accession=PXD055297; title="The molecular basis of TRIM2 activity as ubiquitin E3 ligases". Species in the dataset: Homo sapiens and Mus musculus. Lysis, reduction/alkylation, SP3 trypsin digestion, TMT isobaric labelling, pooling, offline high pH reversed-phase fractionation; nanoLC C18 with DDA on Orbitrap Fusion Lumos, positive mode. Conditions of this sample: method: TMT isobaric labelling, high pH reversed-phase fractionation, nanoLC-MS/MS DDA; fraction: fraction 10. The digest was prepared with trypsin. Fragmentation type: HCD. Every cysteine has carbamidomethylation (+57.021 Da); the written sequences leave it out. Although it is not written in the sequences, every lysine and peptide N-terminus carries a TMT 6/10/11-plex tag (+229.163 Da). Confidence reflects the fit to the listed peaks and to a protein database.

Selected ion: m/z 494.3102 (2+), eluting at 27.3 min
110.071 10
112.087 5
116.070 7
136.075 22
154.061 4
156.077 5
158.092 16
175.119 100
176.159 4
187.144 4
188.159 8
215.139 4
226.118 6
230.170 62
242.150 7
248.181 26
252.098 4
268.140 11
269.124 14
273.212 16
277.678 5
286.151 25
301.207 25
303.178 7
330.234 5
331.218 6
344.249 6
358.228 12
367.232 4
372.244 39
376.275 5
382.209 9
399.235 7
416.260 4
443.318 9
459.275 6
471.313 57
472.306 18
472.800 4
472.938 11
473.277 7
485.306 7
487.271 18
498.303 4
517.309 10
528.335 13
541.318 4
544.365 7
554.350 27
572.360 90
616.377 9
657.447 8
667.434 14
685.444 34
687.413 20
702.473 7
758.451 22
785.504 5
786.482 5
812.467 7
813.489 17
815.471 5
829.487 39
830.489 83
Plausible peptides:
1) AAVTIQR 0.75
2) AAVTLQR 0.20
Leucine and isoleucine cannot be told apart here.
Labelled peaks for the first candidate: 112.09 = imm. R-NH3; 158.09 = y1-NH3; 175.12 = y1; 187.14 = internal-TI-CO; 215.14 = internal-TI; 230.17 = tag ion; 242.15 = internal-IQ; 273.21 = a1; 286.15 = y2-NH3; 301.21 = b1; 303.18 = y2; 344.25 = a2; 372.24 = b2; 399.24 = y3-NH3; 416.26 = y3; 443.32 = a3; 471.31 = b3; 485.31 = prec-H2O²⁺; 517.31 = y4; 544.37 = a4; 554.35 = b4-H2O; 572.36 = b4; 616.38 = y5; 657.45 = a5; 667.43 = b5-H2O; 685.44 = b5; 687.41 = y6